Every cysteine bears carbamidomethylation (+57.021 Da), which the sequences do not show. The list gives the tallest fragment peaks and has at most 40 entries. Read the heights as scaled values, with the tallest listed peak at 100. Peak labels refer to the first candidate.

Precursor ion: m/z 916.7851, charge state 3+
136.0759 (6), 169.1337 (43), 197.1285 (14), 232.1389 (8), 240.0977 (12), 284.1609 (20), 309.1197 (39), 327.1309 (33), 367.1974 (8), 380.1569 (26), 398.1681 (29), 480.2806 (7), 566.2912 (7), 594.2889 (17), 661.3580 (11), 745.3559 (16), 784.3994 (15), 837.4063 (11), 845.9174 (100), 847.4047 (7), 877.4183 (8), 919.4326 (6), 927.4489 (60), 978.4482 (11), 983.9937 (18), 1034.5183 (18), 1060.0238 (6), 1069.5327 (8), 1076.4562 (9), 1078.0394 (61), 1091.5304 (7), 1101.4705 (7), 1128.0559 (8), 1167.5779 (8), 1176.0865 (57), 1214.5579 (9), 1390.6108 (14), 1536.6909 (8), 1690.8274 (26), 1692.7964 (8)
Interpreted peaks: 136.0759 Imm-Y; 169.1337 int. PV-CO; 197.1285 int. PV; 232.1389 y_2; 240.0977 b_2; 284.1609 int. PVS; 309.1197 b_3-H2O; 327.1309 b_3; 380.1569 b_4-H2O; 398.1681 b_4; 566.2912 a_6; 594.2889 b_6; 661.3580 int. PVSTLY; 745.3559 y_6-H2O; 837.4063 y_15-NH3^2; 845.9174 y_15^2; 927.4489 y_16^2; 978.4482 y_8; 983.9937 y_17^2; 1034.5183 y_18^2; 1069.5327 y_19-NH3^2; 1078.0394 y_19^2; 1091.5304 y_9; 1167.5779 y_21-NH3^2; 1176.0865 y_21^2; 1690.8274 y_15
Sequence: (pyro)-QQSAPVSTLYPSTSNLLTNHQHEGR
How sure: confident, 99%
Runners-up: -
Mods: cyclisation to pyroglutamate on the N-terminus; Formula: C117H182N36O41; Calculated mass: 2747.3263 Da; Precursor mass error: +2.6 ppm; Share of listed intensity explained: 85%; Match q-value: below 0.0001; Neutral mass: 2747.333 Da

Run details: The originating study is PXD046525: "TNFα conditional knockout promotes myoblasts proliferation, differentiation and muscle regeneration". Organism of origin: Mus musculus. Sample conditions: material: primary myoblasts; genotype: floxed control (Tnf flox); time: 2 days differentiation; extract: cytoplasmic protein fraction. The proteins were cleaved with trypsin. The measurements used Orbitrap Exploris 480 as the mass spectrometer and HCD for fragmentation.